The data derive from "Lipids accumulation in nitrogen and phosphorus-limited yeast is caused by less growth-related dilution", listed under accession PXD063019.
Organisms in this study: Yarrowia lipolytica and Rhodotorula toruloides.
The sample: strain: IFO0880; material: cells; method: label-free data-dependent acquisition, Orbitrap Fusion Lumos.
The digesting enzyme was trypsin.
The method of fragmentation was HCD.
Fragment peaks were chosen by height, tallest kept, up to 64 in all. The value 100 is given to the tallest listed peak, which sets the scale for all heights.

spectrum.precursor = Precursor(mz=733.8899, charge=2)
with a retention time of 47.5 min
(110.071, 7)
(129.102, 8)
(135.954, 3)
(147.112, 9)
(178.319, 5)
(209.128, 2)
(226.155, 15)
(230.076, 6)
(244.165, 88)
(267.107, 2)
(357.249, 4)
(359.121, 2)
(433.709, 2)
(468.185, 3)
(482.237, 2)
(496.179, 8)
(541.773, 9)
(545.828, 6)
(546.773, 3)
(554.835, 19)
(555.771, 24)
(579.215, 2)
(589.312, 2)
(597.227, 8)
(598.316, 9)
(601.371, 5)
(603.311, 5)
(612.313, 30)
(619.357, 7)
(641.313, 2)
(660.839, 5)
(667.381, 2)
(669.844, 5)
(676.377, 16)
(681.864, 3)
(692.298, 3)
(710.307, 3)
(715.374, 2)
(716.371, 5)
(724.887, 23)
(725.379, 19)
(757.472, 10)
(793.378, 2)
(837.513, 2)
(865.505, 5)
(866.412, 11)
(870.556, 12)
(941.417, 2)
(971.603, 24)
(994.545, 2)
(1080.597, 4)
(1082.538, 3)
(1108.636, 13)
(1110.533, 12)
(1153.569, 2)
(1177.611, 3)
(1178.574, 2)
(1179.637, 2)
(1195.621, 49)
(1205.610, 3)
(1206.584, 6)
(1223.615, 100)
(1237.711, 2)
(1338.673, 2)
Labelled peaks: 147.112 [y1], 244.165 [y2], 357.249 [y3], 601.371 [y5], 757.472 [y6], 870.556 [y7], 971.603 [y8], 554.835 [y9^2], 1237.711 [y10], 619.357 [y10^2], 676.377 [y11^2], 230.076 [b2], 359.121 [b3], 496.179 [b4], 597.227 [b5], 710.307 [b6], 866.412 [b7], 433.709 [b7^2], 482.237 [b8^2], 1110.533 [b9], 555.771 [b9^2], 1223.615 [b10], 612.313 [b10^2], 660.839 [b11^2], 129.102 [y1-H2O], 226.155 [y2-H2O], 545.828 [y9-H2O^2], 579.215 [b5-H2O], 692.298 [b6-H2O], 1205.610 [b10-H2O], 1206.584 [b10-NH3], 603.311 [b10-H2O^2], 468.185 [a4], 1082.538 [a9], 1195.621 [a10], 724.887 [prec-H2O^2], 725.379 [prec-NH3^2], 267.107 [internal EH], 110.071 [immonium H]
Proposed peptide: DNEHTIRPFIPK
P(correct): 99%
Other candidates: none
Modified residues: none
Elemental formula: C66H103N19O19
Bond coverage: 11 of 11
Measured neutral mass: 1465.765 Da
Peptide ends: one end was not made by the enzyme